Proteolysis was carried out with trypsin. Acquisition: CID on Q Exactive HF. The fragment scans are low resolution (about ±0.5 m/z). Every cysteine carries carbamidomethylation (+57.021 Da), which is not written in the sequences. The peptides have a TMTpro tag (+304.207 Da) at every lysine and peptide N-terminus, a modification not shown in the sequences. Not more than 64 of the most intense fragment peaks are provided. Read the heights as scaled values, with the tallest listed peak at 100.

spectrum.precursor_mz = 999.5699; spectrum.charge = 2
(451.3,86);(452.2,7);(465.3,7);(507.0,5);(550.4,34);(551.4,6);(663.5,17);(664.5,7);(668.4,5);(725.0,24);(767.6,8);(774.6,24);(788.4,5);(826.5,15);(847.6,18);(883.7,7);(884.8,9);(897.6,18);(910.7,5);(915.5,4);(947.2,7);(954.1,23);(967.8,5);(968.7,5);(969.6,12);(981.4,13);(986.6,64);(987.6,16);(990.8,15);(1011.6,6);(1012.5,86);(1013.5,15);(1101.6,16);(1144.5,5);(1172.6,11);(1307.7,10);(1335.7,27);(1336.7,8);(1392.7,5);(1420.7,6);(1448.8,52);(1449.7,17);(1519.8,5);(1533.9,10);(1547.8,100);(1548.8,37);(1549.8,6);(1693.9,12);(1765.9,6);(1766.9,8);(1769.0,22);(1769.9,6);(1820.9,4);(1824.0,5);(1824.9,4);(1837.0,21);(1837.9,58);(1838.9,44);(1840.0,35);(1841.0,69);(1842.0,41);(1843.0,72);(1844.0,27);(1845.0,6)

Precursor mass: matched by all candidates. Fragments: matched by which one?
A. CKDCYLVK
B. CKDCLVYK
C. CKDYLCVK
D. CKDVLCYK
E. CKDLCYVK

(A)
b and y ions that find a matching peak: 18 for A, 13 for B, 14 for C, 11 for D and 14 for E.

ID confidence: secure
Identified fragments:
451.3: y1
452.2: y1 M+1
465.3: b1
550.4: y2
663.5: y3
664.5: y3 M+1
668.4: b5++
725.0: b6++
767.6: y7++
774.6: b7++
826.5: y4
897.6: b2
969.6: y5-NH3
986.6: y5
987.6: y5 M+1
990.8: parent-H2O++
1012.5: b3
1013.5: b3 M+1
1101.6: y6
1144.5: a4
1172.6: b4
1307.7: a5
1335.7: b5
1336.7: b5 M+1
1420.7: a6
1448.8: b6
1449.7: b6 M+1
1519.8: a7
1533.9: y7
1547.8: b7
1548.8: b7 M+1